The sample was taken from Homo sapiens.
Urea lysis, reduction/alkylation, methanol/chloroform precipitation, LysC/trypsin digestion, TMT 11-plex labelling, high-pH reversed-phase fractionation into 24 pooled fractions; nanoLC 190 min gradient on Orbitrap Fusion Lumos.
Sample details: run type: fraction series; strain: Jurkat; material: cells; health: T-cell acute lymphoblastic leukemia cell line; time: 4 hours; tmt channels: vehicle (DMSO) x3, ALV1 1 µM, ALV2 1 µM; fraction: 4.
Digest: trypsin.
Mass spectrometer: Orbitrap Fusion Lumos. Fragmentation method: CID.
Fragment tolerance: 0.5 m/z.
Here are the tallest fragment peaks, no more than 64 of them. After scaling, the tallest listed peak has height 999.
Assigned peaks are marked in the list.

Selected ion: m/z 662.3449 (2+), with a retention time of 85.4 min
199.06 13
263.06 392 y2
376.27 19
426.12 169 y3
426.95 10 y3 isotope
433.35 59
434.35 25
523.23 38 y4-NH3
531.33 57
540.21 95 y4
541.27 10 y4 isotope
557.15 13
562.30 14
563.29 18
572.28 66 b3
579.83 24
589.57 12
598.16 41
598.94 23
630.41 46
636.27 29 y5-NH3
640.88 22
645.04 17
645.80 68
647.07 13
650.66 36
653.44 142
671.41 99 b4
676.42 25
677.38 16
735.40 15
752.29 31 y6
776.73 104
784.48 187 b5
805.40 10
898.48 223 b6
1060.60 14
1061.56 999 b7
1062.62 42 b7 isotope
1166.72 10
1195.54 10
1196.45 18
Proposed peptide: [TMT6plex]-QDVVLNYPM[Oxidation] (prob. 0.99)
Error: +0.7 ppm
Matched intensity: 73%
Taxon: Homo sapiens
Precursor neutral mass: 1322.675 Da
Residues whose order the peaks leave open: Q1-V3, P8-M9